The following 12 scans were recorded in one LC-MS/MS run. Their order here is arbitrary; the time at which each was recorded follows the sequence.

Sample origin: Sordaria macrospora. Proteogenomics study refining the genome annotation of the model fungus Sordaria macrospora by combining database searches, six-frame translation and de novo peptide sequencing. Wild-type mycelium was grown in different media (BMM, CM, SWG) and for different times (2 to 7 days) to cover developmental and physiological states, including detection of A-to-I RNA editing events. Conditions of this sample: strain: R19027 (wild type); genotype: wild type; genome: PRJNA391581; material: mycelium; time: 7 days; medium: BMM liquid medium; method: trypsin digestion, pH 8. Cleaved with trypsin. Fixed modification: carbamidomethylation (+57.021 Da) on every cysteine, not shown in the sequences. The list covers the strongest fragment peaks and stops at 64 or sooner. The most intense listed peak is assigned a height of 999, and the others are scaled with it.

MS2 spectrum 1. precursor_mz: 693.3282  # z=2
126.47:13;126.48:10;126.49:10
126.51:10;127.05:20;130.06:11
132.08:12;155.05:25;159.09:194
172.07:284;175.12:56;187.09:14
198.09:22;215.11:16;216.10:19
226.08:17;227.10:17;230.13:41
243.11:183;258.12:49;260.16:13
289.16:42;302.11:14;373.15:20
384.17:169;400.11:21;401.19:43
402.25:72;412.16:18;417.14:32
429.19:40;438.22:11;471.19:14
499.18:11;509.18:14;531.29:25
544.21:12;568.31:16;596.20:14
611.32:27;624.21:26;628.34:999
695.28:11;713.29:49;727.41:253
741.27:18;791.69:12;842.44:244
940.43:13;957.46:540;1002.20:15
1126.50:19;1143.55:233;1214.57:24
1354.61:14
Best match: GNAWDDVPEINR
Posterior probability: 99%
Ions assigned:
155.05  b2-NH3
159.09  W immonium
172.07  b2
175.12  y1
215.11  a3
226.08  b3-NH3
227.10  internal-PE
230.13  internal-AW-CO
243.11  b3
258.12  internal-AW
289.16  y2
373.15  internal-AWD
401.19  a4
402.25  y3
412.16  b4-NH3
417.14  internal-WDD
429.19  b4
531.29  y4
544.21  b5
611.32  y5-NH3
628.34  y5
727.41  y6
842.44  y7
940.43  y8-NH3
957.46  y8
1126.50  y9-NH3
1143.55  y9
1214.57  y10
Elution time: 49.2 minutes

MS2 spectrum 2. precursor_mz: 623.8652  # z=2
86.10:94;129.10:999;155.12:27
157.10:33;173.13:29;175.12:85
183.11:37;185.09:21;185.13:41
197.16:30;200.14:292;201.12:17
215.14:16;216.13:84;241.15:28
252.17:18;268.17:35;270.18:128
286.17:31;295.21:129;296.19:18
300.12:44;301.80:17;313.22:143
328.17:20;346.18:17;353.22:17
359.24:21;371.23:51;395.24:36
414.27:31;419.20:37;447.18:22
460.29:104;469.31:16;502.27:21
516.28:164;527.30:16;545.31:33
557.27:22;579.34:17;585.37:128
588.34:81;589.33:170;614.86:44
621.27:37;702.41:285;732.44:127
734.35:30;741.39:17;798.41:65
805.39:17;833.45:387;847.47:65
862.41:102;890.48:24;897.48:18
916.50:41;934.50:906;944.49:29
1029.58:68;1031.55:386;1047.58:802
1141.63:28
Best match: AKLTMIETALR
Posterior probability: 99%
Ions assigned:
86.10  L/I immonium
175.12  y1
183.11  b2-NH3
200.14  b2
215.14  internal-LT
295.21  b3-H2O
296.19  b3-NH3
313.22  b3
328.17  internal-LTM-H2O
346.18  internal-LTM
359.24  y3
414.27  b4
460.29  y4
527.30  b5-H2O
545.31  b5
579.34  y10-H2O++
588.34  y10++
589.33  y5
614.86  precursor-H2O++
702.41  y6
833.45  y7
916.50  y8-H2O
934.50  y8
1029.58  y9-H2O
1047.58  y9
Probably co-isolated: IATVGALSDM[Oxidation]PR (2+, m/z 623.82): b2 185.13, b3 286.17, y5 621.27, y6 734.35, y7 805.39, y8 862.41
Elution time: 40.2 minutes

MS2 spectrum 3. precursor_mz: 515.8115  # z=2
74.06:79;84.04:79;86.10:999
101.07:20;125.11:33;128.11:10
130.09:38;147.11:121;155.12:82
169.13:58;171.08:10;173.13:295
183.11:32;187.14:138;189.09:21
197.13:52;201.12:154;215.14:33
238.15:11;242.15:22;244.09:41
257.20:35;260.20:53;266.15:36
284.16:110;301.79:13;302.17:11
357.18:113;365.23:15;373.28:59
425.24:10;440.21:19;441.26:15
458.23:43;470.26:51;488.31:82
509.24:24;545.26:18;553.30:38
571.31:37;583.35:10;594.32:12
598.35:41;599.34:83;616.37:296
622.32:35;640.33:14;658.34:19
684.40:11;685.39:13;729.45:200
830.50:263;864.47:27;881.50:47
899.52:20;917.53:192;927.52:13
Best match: LSTIQDLIK
Posterior probability: 99%
Ions assigned:
74.06  T immonium
84.04  Q-NH3 immonium
86.10  L/I immonium
101.07  Q immonium
130.09  y1-NH3
147.11  y1
171.08  internal-ST-H2O
173.13  a2
183.11  b2-H2O
187.14  internal-TI-CO
189.09  internal-ST
197.13  internal-TI-H2O
201.12  b2
215.14  internal-TI
242.15  internal-IQ
244.09  internal-QD
260.20  y2
284.16  b3-H2O
302.17  b3
357.18  internal-IQD
365.23  y6++
373.28  y3
458.23  internal-TIQD
470.26  internal-IQDL
488.31  y4
598.35  y5-H2O
599.34  y5-NH3
616.37  y5
640.33  b6-H2O
658.34  b6
729.45  y6
830.50  y7
899.52  y8-H2O
917.53  y8
Elution time: 53.3 minutes

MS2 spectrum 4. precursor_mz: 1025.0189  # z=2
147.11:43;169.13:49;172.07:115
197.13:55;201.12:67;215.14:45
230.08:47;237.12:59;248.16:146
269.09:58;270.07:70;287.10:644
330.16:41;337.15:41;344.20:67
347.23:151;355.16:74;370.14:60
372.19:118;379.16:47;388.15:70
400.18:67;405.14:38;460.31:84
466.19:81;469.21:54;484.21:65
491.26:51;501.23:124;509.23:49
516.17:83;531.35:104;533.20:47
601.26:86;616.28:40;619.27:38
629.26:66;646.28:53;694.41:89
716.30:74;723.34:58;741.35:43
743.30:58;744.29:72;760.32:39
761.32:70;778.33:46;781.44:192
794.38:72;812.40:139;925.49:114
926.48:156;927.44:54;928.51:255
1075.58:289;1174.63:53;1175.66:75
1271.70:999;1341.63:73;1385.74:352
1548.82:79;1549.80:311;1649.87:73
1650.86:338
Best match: GNDITYNPVFFSYAIVTK
Posterior probability: 99%
Ions assigned:
169.13  internal-PV-CO
172.07  b2
197.13  internal-PV
201.12  internal-VT
215.14  internal-IT
230.08  internal-ND
248.16  y2
269.09  b3-H2O
270.07  b3-NH3
287.10  b3
330.16  internal-DIT
344.20  internal-PVF
347.23  y3
372.19  a4
379.16  internal-TYN
400.18  b4
460.31  y4
469.21  internal-FSYA
484.21  b5-NH3
491.26  internal-PVFF
501.23  b5
531.35  y5
646.28  b6-H2O
694.41  y6
760.32  b7-H2O
761.32  b7-NH3
778.33  b7
781.44  y7
928.51  y8
1075.58  y9
1271.70  y11
1385.74  y12
1548.82  y13
1649.87  y14
Elution time: 89.6 minutes

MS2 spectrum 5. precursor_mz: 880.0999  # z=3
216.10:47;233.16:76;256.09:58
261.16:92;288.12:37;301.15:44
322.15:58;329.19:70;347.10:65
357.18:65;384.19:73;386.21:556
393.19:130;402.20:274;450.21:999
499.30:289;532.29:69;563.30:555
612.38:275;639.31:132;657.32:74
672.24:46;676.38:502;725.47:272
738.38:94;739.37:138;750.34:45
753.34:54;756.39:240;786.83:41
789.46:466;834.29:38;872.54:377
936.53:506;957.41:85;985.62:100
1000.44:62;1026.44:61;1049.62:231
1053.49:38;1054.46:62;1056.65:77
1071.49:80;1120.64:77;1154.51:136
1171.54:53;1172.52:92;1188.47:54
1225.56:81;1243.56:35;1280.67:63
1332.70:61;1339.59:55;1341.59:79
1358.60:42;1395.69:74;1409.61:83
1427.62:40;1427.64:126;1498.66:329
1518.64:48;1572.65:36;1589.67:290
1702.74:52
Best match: VSNTPSAVDEATADCALFLLLGAM[Oxidation]R
Posterior probability: 99%
Ions assigned:
216.10  internal-NT
233.16  internal-LF-CO
261.16  internal-LF
288.12  internal-TAD
301.15  b3
322.15  y2
329.19  y3-CH4SO
347.10  internal-ADC
357.18  internal-TPSA
384.19  b4-H2O
386.21  y4-CH4SO
393.19  y3
402.20  b4
450.21  y4
499.30  y5-CH4SO
563.30  y5
612.38  y6-CH4SO
639.31  b7-H2O
657.32  b7
676.38  y6
725.47  y7-CH4SO
738.38  b8-H2O
739.37  b8-NH3
756.39  b8
789.46  y7
872.54  y8-CH4SO
936.53  y8
985.62  y9-CH4SO
1000.44  b10
1049.62  y9
1053.49  b11-H2O
1054.46  b11-NH3
1056.65  y10-CH4SO
1071.49  b11
1120.64  y10
1154.51  b12-H2O
1172.52  b12
1225.56  b13-H2O
1243.56  b13
1280.67  y11
1341.59  b14-NH3
1358.60  b14
1395.69  y12
1518.64  b15
1572.65  b16-NH3
1589.67  b16
1702.74  b17
Elution time: 104.8 minutes

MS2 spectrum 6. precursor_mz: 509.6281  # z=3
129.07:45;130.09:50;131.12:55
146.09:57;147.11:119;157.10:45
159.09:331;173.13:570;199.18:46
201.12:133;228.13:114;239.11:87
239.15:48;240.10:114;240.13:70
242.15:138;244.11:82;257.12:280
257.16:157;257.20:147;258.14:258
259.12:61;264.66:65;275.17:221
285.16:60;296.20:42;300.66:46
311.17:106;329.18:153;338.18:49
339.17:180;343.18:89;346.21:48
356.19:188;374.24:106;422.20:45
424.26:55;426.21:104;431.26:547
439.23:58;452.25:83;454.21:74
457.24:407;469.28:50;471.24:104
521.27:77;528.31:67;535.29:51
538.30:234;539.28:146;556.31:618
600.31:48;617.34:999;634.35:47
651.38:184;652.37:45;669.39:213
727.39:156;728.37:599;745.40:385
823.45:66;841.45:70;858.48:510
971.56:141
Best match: TVQQVLLQWGVQK
Posterior probability: 99%
Ions assigned:
130.09  y1-NH3
147.11  y1
157.10  internal-GV
159.09  W immonium
173.13  a2
201.12  b2
228.13  internal-VQ
242.15  internal-LQ
244.11  internal-WG
257.12  internal-QQ
257.16  y2-H2O
258.14  y2-NH3
275.17  y2
285.16  internal-GVQ
300.66  y5-NH3++
311.17  b3-H2O
329.18  b3
343.18  internal-WGV
356.19  internal-VQQ
374.24  y3
431.26  y4
439.23  b4-H2O
457.24  b4
469.28  internal-QQVL
471.24  internal-QWGV
528.31  a5
538.30  b5-H2O
539.28  b5-NH3
556.31  b5
600.31  y5-NH3
617.34  y5
651.38  b6-H2O
652.37  b6-NH3
669.39  b6
728.37  y6-NH3
745.40  y6
841.45  y7-NH3
858.48  y7
971.56  y8
Elution time: 67.7 minutes

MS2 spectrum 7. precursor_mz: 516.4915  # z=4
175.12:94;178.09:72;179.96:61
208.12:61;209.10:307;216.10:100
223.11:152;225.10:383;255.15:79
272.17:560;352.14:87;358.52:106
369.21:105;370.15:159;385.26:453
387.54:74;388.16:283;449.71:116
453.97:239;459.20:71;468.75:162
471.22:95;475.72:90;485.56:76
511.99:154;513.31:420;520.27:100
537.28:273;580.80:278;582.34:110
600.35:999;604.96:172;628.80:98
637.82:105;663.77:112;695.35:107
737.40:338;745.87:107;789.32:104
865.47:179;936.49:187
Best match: YSHANTDNSHAQHSQIPR
Posterior probability: 99%
Ions assigned:
175.12  y1
209.10  internal-HA
216.10  internal-NT
223.11  a2
225.10  internal-SH
255.15  y2-NH3
272.17  y2
358.52  y9+++
369.21  y6++
370.15  b3-H2O
385.26  y3
387.54  y10+++
388.16  b3
453.97  y16++++
459.20  b4
468.75  y8++
475.72  y17++++
511.99  precursor-H2O++++
513.31  y4
537.28  y9++
580.80  y10++
582.34  y5-H2O
600.35  y5
604.96  y16+++
637.82  y11++
663.77  b12++
695.35  y12++
737.40  y6
745.87  y13++
789.32  b7
865.47  y7
936.49  y8
Elution time: 0.4 minutes

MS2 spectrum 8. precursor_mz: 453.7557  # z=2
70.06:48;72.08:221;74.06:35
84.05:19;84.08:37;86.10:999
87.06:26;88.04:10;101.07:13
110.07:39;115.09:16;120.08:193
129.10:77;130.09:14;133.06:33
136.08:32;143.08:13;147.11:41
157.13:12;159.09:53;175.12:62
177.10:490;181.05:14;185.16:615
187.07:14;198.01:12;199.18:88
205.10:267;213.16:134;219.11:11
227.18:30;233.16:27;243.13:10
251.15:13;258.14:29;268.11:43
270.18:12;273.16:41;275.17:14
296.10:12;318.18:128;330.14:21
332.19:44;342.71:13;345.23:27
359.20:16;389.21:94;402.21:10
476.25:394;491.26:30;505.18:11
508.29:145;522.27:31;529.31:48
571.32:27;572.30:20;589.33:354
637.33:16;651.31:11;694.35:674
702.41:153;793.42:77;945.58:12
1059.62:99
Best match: GFLLSGGQK
Posterior probability: 99%
Ions assigned:
84.05  Q-NH3 immonium
84.08  K-NH3 immonium
86.10  L/I immonium
101.07  Q immonium
120.08  F immonium
129.10  y1-H2O
130.09  y1-NH3
147.11  y1
177.10  a2
199.18  internal-LL-CO
205.10  b2
227.18  internal-LL
258.14  y2-NH3
275.17  y2
318.18  b3
330.14  internal-SGGQ
332.19  y3
342.71  y7-H2O++
389.21  y4
476.25  y5
571.32  y6-H2O
572.30  y6-NH3
589.33  y6
702.41  y7
Probably co-isolated: LVGEYGLR (2+, m/z 453.75): y1 175.12, b2 213.16, b3 270.18, y3 345.23, y4 508.29, y5 637.33, y6 694.35, y7 793.42
Elution time: 30.6 minutes

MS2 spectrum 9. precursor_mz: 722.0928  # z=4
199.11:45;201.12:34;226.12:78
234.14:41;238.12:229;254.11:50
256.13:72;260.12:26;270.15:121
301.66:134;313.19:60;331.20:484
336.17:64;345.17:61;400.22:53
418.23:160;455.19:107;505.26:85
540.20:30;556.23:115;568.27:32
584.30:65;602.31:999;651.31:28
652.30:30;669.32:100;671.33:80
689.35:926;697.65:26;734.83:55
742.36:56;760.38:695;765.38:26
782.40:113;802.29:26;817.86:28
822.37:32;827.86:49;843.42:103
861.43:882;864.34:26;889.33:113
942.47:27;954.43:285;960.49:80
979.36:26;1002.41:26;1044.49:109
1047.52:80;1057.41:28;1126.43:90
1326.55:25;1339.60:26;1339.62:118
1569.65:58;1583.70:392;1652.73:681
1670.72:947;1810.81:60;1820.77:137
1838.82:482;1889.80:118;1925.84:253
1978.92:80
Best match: TPQNDLIFDSHAEDSPASVTASPSSPSK
Posterior probability: 99%
Ions assigned:
199.11  b2
201.12  internal-VT
226.12  internal-PQ
234.14  y2
238.12  internal-SPA-H2O
256.13  internal-SPA
260.12  internal-TAS
301.66  y6++
313.19  y3-H2O
331.20  y3
336.17  y7-H2O++
345.17  y7++
400.22  y4-H2O
418.23  y4
455.19  internal-PQND
505.26  y5
556.23  b5
568.27  internal-PQNDL
584.30  y6-H2O
602.31  y6
651.31  b6-H2O
652.30  b6-NH3
669.32  b6
671.33  y7-H2O
689.35  y7
734.83  b13++
742.36  y8-H2O
760.38  y8
765.38  b7-NH3
782.40  b7
843.42  y9-H2O
861.43  y9
942.47  y10-H2O
954.43  b18-H2O++
960.49  y10
1044.49  b9
1047.52  y11
1339.62  b12
1583.70  b14
1652.73  b15-H2O
1670.72  b15
1810.81  a17
1820.77  b17-H2O
1838.82  b17
1925.84  b18
Elution time: 49.0 minutes

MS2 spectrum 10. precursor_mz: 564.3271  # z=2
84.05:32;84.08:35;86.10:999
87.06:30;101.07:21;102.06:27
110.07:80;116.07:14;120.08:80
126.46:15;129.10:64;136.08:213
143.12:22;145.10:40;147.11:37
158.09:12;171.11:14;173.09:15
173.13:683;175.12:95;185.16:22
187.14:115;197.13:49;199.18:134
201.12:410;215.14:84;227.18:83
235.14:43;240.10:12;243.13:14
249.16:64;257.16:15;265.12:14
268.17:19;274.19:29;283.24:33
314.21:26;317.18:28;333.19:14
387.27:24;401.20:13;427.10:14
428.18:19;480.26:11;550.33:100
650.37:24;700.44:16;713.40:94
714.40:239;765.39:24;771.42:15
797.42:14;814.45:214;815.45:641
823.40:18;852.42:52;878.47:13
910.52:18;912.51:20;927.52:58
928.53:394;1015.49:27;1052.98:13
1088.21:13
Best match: SLITYYIVR
Posterior probability: 99%
Ions assigned:
86.10  L/I immonium
136.08  Y immonium
158.09  y1-NH3
173.13  a2
175.12  y1
187.14  internal-IT-CO
197.13  internal-IT-H2O
199.18  internal-LI-CO
201.12  b2
215.14  internal-IT
227.18  internal-LI
257.16  y2-NH3
265.12  internal-TY
274.19  y2
314.21  b3
387.27  y3
428.18  internal-TYY
550.33  y4
713.40  y5
797.42  y6-NH3
814.45  y6
927.52  y7
Elution time: 61.0 minutes

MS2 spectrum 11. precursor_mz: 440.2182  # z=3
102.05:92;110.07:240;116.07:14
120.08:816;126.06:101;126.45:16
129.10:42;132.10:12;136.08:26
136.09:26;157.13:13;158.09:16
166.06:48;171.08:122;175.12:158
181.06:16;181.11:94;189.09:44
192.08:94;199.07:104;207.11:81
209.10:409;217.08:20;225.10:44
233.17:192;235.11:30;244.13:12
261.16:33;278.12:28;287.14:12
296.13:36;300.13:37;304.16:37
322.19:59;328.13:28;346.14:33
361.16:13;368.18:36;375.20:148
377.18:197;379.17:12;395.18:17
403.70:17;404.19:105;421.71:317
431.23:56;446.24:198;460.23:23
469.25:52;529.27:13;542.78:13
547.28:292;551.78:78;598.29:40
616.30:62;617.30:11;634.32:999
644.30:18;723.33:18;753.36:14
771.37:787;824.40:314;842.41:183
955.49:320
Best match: ESFIAHSTAAER
Posterior probability: 99%
Ions assigned:
102.05  a1
110.07  H immonium
120.08  F immonium
158.09  y1-NH3
175.12  y1
181.11  internal-AH-CO
189.09  a2
199.07  b2-H2O
207.11  internal-SF-CO
209.10  internal-AH
217.08  b2
225.10  internal-HS
233.17  internal-FI-CO
235.11  internal-SF
244.13  internal-TAA
261.16  internal-FI
278.12  internal-AHS-H2O
287.14  y2-NH3
296.13  internal-AHS
304.16  y2
322.19  internal-IAH
346.14  b3-H2O
375.20  y3
377.18  y7-H2O++
421.71  y8++
446.24  y4
469.25  y9-H2O++
529.27  y5-H2O
542.78  y10-H2O++
547.28  y5
551.78  y10++
616.30  y6-H2O
634.32  y6
753.36  y7-H2O
771.37  y7
824.40  y8-H2O
842.41  y8
955.49  y9
Elution time: 13.5 minutes

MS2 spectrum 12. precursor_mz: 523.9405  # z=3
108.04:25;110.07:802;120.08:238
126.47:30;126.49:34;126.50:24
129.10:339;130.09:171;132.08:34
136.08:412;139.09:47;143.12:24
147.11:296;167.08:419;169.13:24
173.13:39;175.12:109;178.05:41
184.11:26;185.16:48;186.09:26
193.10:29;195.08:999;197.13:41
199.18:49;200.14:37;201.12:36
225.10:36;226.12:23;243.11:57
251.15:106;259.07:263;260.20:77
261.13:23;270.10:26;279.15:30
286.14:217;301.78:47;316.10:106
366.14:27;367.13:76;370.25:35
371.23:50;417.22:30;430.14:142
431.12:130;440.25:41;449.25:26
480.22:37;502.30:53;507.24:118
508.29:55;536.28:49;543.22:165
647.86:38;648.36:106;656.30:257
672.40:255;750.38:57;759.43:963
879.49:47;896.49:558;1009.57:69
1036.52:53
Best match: QM[Oxidation]GDILHSGLNQLK
Posterior probability: 99%
Ions assigned:
110.07  H immonium
129.10  y1-H2O
130.09  y1-NH3
147.11  y1
225.10  internal-HS
243.11  internal-NQ
251.15  internal-LH
259.07  b2-NH3
260.20  y2
286.14  internal-GDI
316.10  b3-NH3
370.25  y3-H2O
371.23  y3-NH3
430.14  b4-H2O
431.12  b4-NH3
440.25  y8-NH3++
502.30  y4
543.22  b5-H2O
647.86  y12++
656.30  b6-H2O
672.40  y6
759.43  y7
879.49  y8-NH3
896.49  y8
1009.57  y9
Elution time: 41.8 minutes